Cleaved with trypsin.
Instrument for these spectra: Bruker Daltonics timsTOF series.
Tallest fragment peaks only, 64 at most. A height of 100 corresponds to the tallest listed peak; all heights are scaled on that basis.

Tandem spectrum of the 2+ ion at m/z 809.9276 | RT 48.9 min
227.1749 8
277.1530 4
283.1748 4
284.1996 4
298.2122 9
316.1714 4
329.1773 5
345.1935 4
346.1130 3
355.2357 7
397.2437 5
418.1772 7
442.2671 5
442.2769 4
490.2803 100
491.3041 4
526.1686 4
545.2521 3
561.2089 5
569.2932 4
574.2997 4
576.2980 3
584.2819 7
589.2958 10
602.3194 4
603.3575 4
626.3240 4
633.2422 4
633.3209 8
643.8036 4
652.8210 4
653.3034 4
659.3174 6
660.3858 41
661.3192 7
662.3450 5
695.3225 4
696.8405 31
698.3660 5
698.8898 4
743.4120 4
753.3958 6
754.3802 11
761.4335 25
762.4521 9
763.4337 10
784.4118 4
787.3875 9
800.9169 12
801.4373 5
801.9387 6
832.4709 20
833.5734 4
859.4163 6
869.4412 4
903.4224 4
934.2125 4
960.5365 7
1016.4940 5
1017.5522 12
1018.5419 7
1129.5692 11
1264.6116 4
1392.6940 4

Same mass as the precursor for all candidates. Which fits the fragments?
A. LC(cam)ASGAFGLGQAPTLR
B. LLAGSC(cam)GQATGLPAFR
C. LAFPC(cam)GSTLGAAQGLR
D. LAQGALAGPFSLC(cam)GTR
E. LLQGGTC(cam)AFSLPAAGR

The answer is B. Matches (b and y ions) = 0 for A, 20 for B, 0 for C, 0 for D and 5 for E.

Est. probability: 99%
Peak assignments: {"227.1749": "b2", "298.2122": "b3", "355.2357": "b4", "442.2671": "b5", "490.2803": "y4", "584.2819": "b6-H2O", "589.2958": "y11 2+", "603.3575": "y5", "659.3174": "b7", "660.3858": "y6", "661.3192": "y13 2+", "696.8405": "y14 2+", "743.4120": "y7-H2O", "761.4335": "y7", "787.3875": "b8", "800.9169": "parent-H2O 2+", "832.4709": "y8", "960.5365": "y9", "1016.4940": "b11", "1017.5522": "y10", "1129.5692": "b12", "1264.6116": "y12", "1392.6940": "y14"}